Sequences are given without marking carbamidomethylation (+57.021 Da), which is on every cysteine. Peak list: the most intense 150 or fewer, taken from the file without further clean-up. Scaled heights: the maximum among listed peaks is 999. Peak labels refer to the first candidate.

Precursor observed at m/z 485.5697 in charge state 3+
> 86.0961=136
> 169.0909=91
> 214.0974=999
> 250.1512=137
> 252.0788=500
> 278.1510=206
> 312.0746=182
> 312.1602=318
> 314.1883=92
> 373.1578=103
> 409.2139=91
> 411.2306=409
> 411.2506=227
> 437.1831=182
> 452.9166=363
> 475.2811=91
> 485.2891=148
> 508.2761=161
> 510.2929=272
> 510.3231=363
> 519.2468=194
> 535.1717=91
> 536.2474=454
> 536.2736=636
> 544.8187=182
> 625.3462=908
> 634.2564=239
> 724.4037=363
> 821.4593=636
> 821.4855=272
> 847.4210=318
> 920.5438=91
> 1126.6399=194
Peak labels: none
Best hit: no reliable match
Precursor neutral mass: 1453.687 Da

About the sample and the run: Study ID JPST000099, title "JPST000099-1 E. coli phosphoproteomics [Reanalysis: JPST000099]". organism=Escherichia coli. Digested with trypsin. MS instrument: TripleTOF 5600.